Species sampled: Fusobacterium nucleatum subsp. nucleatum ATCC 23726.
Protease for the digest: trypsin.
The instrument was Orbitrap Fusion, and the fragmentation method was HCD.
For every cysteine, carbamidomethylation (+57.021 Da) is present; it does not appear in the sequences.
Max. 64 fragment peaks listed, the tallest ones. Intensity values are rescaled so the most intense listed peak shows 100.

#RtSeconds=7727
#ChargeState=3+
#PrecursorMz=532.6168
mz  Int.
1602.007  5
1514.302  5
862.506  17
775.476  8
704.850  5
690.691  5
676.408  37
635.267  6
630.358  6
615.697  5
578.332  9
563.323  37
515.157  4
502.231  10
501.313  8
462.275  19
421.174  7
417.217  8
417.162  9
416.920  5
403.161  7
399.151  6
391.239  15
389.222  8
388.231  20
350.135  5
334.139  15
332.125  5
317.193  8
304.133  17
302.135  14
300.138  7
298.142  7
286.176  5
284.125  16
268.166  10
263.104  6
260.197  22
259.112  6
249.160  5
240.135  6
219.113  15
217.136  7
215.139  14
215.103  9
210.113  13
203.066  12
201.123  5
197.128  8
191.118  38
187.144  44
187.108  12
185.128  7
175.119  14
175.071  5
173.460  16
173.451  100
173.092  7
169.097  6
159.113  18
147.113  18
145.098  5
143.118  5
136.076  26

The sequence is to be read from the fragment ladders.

The 3+ precursor at m/z 532.6168 corresponds to a neutral mass of 1594.829 Da.

The y ladder begins at 19.018 (water plus a proton) and is read from the C-terminus:
y1 147.113: +128.095 = K
y2 260.197: +113.084 = L/I
y3 391.239: +131.042 = M
y4 462.275: +71.036 = A
y5 563.323: +101.048 = T
y6 676.408: +113.085 = L/I
y7 775.476: +99.068 = V
y8 862.506: +87.030 = S
Whole peptide (MH+) minus the last y ion: 733.33 = residues left unassigned

b ladder from the N-terminus, baseline proton = 1.007:
b2 219.113: +218.106 = a gap that may be A + F (this step gives no order)
b3 334.139: +115.026 = D
b4 421.174: +87.035 = S
b6 635.267: +214.093 = a gap that may be D + V (this step gives no order)

From b 635.267, y 862.506 and the neutral mass: 99.07 = V

These singly charged ions give only part of the sequence: {218.106}DS{214.093}VSVLTAMLK. Any L could be I.

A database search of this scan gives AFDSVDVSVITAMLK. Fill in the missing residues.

218.106 Da is AF, whose residues add up to 218.106.
214.093 Da is VD, whose residues add up to 214.095.
Whole peptide: calculated 1594.828 Da, measured 1594.829.

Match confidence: 99%
Annotation: y1 = 147.113, y2 = 260.197, y3 = 391.239, y4 = 462.275, y5 = 563.323, y6 = 676.408, y7 = 775.476, y8 = 862.506, b2 = 219.113, b3 = 334.139, b4 = 421.174, b6 = 635.267, b4-H2O = 403.161, b5-H2O = 502.231, a2 = 191.118, int VSV-H2O = 268.166, int DSV-H2O = 284.125, int VSV = 286.176, int DSV = 302.135, int TAM = 304.133, int FDS-H2O = 332.125, int FDS = 350.135, int DSVD = 417.162, int ITAM = 417.217